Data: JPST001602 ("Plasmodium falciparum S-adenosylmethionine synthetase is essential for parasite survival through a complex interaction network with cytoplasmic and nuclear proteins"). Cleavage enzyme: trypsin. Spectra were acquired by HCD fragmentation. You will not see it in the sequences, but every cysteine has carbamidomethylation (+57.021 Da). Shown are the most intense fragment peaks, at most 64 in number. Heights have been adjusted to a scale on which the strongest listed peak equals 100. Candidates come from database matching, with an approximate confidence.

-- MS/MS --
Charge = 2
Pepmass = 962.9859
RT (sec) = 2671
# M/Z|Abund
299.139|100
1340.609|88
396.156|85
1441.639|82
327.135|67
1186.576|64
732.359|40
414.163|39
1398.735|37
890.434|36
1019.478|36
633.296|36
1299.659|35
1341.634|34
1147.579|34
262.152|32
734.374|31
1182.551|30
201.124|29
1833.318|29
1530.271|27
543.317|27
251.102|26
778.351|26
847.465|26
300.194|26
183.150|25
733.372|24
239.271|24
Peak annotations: y9 at 1186.576, y10 +L at 1299.659, y11 +V at 1398.735, b2 +YY at 327.135, b3 +S at 414.163, y6-NH3 at 778.351, b3-H2O at 396.156, a2 at 299.139, internal-SIV at 300.194
Call: YYSIVLDYLEENIYK [90%]
Mods: none | Formula: C92H133N17O28 | Calculated mass: 1923.9506 Da | Intensity explained: 40% | Cleavages seen: 5 of 14 | Residues the ladder does not order: D7-K15